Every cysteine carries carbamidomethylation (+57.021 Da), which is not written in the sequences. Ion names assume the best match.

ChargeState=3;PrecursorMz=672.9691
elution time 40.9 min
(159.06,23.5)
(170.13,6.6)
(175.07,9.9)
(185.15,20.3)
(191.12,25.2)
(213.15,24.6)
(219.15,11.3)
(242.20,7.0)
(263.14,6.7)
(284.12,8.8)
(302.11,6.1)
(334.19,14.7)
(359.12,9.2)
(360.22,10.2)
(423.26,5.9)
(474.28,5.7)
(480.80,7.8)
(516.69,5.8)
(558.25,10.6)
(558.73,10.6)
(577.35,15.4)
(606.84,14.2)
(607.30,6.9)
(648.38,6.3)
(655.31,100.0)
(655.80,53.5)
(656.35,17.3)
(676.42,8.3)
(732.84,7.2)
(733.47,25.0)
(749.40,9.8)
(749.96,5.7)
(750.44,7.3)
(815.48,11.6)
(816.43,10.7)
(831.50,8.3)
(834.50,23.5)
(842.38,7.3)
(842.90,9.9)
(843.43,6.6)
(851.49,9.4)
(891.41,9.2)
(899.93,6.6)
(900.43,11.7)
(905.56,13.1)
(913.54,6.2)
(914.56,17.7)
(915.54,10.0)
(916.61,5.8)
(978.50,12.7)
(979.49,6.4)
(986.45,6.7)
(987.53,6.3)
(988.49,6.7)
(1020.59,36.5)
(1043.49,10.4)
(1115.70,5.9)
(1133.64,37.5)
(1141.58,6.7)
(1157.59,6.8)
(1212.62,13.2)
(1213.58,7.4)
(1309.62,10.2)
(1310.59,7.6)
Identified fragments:
175.07 y1
648.38 y6
834.50 y7
891.41 y8
978.50 y9
1115.70 y10
558.25 y10++
1212.62 y11
606.84 y11++
1309.62 y12
655.31 y12++
749.40 y14++
842.38 y15++
899.93 y16++
219.15 b2
334.19 b3
577.35 b5
676.42 b12-H2O++
191.12 a2
159.06 immonium W
979.49 y9 isotope
1213.58 y11 isotope
1310.59 y12 isotope
Likeliest peptide: AFDWGMPPHSGWGMGLDR
Confidence: 0.99
Molecular formula: C91H125N25O24S2 | Precursor mass error: +4.2 ppm | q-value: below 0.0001 | Source protein: Aspartate--tRNA ligase (aspS, A9A4I4) | Taxon: Nitrosopumilus maritimus

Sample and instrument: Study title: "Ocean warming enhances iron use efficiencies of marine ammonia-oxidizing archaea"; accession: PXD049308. Derived from Nitrosopumilus maritimus SCM1. Recorded for this sample: strain: SCM1; material: whole cells; medium: trace metal clean medium with 1 mM ammonia. Protein cleavage by trypsin. Spectra were acquired on Orbitrap Fusion. Fragments were measured at unit resolution, so match them within 0.5 m/z.